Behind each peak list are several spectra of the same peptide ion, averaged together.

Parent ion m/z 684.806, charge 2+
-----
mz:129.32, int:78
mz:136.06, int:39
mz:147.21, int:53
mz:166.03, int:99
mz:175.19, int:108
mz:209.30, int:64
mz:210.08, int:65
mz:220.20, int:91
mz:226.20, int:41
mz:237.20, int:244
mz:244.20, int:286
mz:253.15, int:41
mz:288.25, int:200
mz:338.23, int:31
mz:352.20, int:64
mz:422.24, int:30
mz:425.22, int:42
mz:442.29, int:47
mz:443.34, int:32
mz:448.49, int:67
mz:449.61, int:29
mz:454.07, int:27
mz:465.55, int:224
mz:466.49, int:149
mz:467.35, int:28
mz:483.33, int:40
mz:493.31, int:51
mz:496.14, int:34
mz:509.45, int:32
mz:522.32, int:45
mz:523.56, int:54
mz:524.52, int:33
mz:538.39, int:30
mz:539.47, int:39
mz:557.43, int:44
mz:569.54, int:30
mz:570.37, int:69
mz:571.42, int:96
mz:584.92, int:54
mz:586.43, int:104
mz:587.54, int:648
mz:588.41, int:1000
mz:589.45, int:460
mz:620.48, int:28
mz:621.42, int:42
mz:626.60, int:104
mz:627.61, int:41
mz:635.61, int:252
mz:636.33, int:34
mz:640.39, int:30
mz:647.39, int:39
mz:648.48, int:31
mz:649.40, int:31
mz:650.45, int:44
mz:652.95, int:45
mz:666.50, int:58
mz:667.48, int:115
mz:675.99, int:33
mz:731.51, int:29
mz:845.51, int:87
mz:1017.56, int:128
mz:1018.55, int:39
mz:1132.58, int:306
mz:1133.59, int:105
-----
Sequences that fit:
1. VHDGDNSFQGHR [0.98]
Formula: C56H81N21O20 | Matched intensity: 23% | Cleavages seen: 6 of 11
Fragment ions:
| m/z | ion |
|---|---|
| 175.19 | y1 |
| 209.30 | a2 |
| 220.20 | b2-NH3 |
| 237.20 | b2 |
| 509.45 | y9²⁺ |
| 635.61 | y11²⁺ |
| 675.99 | precursor-H2O²⁺ |
| 731.51 | y6 |
| 845.51 | y7 |
| 1017.56 | y9 |
| 1018.55 | y9+i |
| 1132.58 | y10 |
| 1133.59 | y10+i |

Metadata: Sample species: Zea mays. MS/MS fragmentation: HCD. MS2 resolution: low (0.5 m/z tolerance).